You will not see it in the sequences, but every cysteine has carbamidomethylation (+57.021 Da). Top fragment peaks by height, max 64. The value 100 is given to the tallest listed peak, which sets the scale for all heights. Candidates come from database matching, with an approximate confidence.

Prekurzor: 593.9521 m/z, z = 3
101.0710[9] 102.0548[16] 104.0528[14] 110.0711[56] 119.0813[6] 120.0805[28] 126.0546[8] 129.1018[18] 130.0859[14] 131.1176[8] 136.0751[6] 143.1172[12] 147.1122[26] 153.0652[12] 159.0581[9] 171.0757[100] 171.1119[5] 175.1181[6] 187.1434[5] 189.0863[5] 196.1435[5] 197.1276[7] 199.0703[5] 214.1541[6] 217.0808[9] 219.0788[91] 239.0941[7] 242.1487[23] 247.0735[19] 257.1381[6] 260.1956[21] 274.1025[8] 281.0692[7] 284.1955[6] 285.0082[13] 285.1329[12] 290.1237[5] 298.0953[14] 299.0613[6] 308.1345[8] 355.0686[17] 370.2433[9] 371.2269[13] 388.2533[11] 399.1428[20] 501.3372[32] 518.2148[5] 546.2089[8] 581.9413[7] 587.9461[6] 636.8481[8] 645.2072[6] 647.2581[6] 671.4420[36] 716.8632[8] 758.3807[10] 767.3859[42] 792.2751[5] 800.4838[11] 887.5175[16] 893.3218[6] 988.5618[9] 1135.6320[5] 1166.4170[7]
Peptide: DMTCHFTSEGILQIK
Conf.: 0.99
Could also be: none
Modifications: only the fixed ones
Chemical formula: C76H122N20O25S2
Bonds covered: 13 of 14
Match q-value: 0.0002
Species: Brugia malayi
Neutral mass: 1778.834 Da
Order taken from the database: D1-M2
Identified fragments:
y1: 147.1122
y2: 260.1956
y3: 388.2533
y4: 501.3372
y6: 671.4420
y7: 800.4838
y8: 887.5175
y9: 988.5618
y10: 1135.6320
y11(2+): 636.8481
y12(2+): 716.8632
y13(2+): 767.3859
b2: 247.0735
b5: 645.2072
b6: 792.2751
b7: 893.3218
b10: 1166.4170
y1-H2O: 129.1018
y1-NH3: 130.0859
y3-H2O: 370.2433
y3-NH3: 371.2269
y13-H2O(2+): 758.3807
a2: 219.0788
prec-H2O(3+): 587.9461
internal-GI-CO: 143.1172
internal-TS-H2O: 171.0757
internal-GI: 171.1119
internal-TS: 189.0863
internal-SE-H2O: 199.0703
internal-LQ-CO: 214.1541
internal-SE: 217.0808
internal-LQ: 242.1487
internal-HF-CO: 257.1381
internal-SEG: 274.1025
internal-GIL: 284.1955
internal-HF: 285.1329
internal-CH: 298.0953
internal-TCH: 399.1428
internal-TCHF: 546.2089
imm(Q): 101.0710
imm(E): 102.0548
imm(M): 104.0528
imm(H): 110.0711
imm(F): 120.0805

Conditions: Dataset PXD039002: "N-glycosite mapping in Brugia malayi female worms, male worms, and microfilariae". Sample organism: Brugia malayi. Sample conditions: material: whole worms; time: adult male; treatment: PNGase F deglycosylation in 18O water; extract: total tryptic peptides (no enrichment). Digestion of the proteins employed trypsin. Analysis was carried out on Q Exactive.